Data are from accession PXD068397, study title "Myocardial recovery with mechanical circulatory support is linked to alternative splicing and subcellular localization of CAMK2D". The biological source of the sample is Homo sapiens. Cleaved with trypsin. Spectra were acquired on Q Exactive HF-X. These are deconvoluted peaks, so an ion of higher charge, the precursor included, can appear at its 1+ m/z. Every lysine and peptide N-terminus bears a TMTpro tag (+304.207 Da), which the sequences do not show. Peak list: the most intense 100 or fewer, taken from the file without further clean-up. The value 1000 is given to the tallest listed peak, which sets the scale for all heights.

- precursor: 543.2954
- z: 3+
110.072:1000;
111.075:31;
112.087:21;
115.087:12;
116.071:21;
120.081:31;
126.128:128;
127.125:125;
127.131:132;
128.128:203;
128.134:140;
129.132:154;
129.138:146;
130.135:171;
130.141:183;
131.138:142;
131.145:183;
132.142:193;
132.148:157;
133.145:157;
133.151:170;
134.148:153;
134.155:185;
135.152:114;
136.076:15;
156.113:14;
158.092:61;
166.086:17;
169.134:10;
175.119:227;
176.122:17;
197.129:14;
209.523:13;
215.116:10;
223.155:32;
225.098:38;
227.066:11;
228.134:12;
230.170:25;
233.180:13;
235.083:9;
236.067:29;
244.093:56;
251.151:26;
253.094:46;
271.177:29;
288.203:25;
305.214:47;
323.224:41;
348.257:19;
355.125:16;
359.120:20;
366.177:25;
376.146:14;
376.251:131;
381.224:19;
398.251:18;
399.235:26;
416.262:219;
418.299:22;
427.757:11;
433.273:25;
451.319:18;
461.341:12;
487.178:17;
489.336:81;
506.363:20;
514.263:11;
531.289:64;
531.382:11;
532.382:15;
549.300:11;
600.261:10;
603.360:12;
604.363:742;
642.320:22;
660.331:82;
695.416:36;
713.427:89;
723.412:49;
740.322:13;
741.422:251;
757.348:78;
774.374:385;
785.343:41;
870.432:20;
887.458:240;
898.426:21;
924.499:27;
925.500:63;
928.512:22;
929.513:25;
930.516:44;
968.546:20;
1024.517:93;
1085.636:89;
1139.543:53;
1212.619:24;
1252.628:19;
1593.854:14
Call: AIDHLNEDQLR
Conf.: high, 99%
Modifications: only the fixed ones
Precursor error: -0.4 ppm
Share of listed intensity explained: 89%
Bond coverage: 10 of 10
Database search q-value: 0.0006
Protein match: Troponin T, cardiac muscle (TNNT2, P45379)
Precursor neutral mass: 1626.864 Da
Cleavage: one end was not made by the enzyme
What each peak is: 110.072 H immonium, 604.363 b3, 774.374 y6, 741.422 b4, 887.458 y7, 175.119 y1, 416.262 y3, 128.128 tag reporter, 132.142 tag reporter, 134.155 tag reporter, 131.145 tag reporter, 130.141 tag reporter, 130.135 tag reporter, 133.151 tag reporter, 132.148 tag reporter, 133.145 tag reporter, 129.132 tag reporter, 134.148 tag reporter, 129.138 tag reporter, 131.138 tag reporter, 128.134 tag reporter, 127.131 tag reporter, 376.251 b1, 126.128 tag reporter, 127.125 tag reporter, 135.152 tag reporter, 1024.517 y8, 713.427 a4, 660.331 y5, 489.336 b2, 757.348 y6-NH3, 531.289 y4, 158.092 y1-NH3, 244.093 NE internal, 1139.543 y9, 723.412 b4-H2O, 305.214 tag ion, 253.094 DH internal, 225.098 DH-CO internal, 223.155 HL-CO internal, 111.075 H immonium isotope, 271.177 y2-NH3, 399.235 y3-NH3, 251.151 HL internal, 366.177 IDH internal, 288.203 y2, 1212.619 b8, 642.320 y5-H2O, 112.087 R-NH3 immonium, 870.432 y7-NH3, 359.120 NED internal, 968.546 b6, 348.257 a1, 1252.628 y10, 398.251 y3-H2O, 487.178 NEDQ internal, 176.122 y1 isotope, 461.341 a2, 228.134 LN internal, 549.300 b7 2+, 427.757 b5 2+, 514.263 y4-NH3